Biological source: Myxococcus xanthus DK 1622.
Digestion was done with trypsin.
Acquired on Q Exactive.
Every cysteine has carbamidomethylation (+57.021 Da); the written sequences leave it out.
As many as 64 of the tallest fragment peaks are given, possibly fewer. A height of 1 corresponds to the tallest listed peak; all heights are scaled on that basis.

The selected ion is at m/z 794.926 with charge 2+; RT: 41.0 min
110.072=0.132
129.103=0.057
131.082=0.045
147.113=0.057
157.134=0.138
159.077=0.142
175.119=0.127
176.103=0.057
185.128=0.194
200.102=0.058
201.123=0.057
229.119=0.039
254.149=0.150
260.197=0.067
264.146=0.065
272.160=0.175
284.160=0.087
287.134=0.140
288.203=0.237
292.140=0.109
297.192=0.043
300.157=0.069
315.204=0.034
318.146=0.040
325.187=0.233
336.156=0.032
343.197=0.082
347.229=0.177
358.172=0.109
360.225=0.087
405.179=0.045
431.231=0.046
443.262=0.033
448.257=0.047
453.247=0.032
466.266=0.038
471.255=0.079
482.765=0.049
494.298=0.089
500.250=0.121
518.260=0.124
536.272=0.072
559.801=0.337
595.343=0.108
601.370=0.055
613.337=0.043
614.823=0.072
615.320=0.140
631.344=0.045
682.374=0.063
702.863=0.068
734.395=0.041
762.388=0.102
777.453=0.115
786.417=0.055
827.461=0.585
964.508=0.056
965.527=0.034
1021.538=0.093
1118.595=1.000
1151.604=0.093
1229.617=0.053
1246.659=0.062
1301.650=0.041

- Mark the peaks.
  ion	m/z
y1	175.119
y2	288.203
y5	601.370
y7	827.461
y8++	482.765
y9	1021.538
y10	1118.595
y10++	559.801
y11	1246.659
y13++	702.863
b2	185.128
b3	272.160
b4	343.197
b5	471.255
b8	762.388
b13	1301.650
y11-NH3	1229.617
y11-H2O++	614.823
y11-NH3++	615.320
b3-H2O	254.149
b4-H2O	325.187
b5-H2O	453.247
a2	157.134
a4	315.204
a5	443.262
a8	734.395
precursor-NH3++	786.417
int(SA-CO)	131.082
int(SA)	159.077
int(AQ)	200.102
int(LS)	201.123
int(SAQ)	287.134
int(PGH)	292.140
Imm-H	110.072

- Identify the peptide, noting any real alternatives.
  ALSAQPGHPEALELR [99%]

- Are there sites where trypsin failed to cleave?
  Zero missed sites.

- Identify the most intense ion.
  The peak at m/z 1118.595 comes from y10, that is, the last 10 residues (PGHPEALELR), charge 1+.

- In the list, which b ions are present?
  b2, b3, b4, b5, b8 and b13.